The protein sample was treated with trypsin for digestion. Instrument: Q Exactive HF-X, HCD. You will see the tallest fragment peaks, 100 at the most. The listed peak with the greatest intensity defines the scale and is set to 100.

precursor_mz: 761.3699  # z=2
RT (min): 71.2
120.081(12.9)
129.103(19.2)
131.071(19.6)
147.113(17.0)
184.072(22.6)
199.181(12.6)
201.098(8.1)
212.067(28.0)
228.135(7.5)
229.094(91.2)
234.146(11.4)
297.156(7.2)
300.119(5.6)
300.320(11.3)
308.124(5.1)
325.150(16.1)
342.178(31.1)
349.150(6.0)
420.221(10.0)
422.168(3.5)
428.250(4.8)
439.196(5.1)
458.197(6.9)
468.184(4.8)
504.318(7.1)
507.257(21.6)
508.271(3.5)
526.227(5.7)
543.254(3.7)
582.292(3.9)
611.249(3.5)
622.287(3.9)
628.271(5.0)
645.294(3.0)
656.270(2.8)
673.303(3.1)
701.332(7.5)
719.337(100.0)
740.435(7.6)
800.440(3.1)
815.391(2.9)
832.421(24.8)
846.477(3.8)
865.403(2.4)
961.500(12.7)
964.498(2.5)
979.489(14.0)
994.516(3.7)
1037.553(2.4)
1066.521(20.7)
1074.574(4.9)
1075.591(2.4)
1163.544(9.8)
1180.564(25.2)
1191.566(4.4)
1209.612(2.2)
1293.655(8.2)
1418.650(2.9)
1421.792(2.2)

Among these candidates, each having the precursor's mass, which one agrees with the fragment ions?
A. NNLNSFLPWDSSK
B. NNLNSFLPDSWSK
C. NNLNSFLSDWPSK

Best fit: B
How many b and y ions does each candidate match? 12 for A, 14 for B and 12 for C.

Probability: 99%
Assignments: 120.081 Imm-F, 129.103 y(1)-H2O, 147.113 y(1), 201.098 a(2), 212.067 b(2)-NH3, 228.135 int NL, 229.094 b(2), 234.146 y(2), 300.119 int PDS, 325.150 b(3)-NH3, 342.178 b(3), 349.150 int NSF, 420.221 y(3), 439.196 b(4)-NH3, 507.257 y(4), 526.227 b(5)-NH3, 543.254 b(5), 622.287 y(5), 701.332 y(6)-H2O, 719.337 y(6), 815.391 y(7)-NH3, 832.421 y(7), 979.489 y(8), 1066.521 y(9), 1163.544 y(10)-NH3, 1180.564 y(10), 1293.655 y(11)